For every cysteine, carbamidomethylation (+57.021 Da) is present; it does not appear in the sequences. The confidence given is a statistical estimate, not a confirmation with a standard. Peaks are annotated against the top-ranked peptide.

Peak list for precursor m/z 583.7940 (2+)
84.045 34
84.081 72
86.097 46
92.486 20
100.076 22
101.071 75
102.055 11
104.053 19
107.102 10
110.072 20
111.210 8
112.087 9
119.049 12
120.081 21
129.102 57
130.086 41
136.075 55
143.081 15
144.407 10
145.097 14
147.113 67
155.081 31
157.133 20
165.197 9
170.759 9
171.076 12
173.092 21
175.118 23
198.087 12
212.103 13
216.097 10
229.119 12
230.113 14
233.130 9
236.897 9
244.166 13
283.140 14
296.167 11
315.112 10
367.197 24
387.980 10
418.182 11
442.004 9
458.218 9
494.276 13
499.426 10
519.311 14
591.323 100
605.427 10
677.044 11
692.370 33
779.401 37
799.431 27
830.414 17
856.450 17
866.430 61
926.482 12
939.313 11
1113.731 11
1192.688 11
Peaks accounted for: [(175.12, "y1"), (494.28, "y4"), (591.32, "y5"), (296.17, "y5(2+)"), (692.37, "y6"), (779.40, "y7"), (866.43, "y8"), (173.09, "b2"), (155.08, "b2-H2O"), (283.14, "b3-H2O"), (145.10, "a2"), (84.05, "immonium Q-NH3"), (101.07, "immonium Q"), (112.09, "immonium R-NH3"), (120.08, "immonium F")]
Interpretation: ATQSSTPTAFR
P(correct): 99%
Competing matches: n/a
Share of listed intensity explained: 37% | Backbone bonds with an ion: 7 of 10 | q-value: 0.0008 | Neutral mass: 1165.573 Da | Residues the ladder does not order: A1-T2, T8-F10

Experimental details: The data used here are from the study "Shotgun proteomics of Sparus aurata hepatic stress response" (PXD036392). Taxonomy: Sparus aurata. Recorded for this sample: material: liver; trial: hypoxia; time: 48 h. The digestion used trypsin. The peptides were measured on Q Exactive.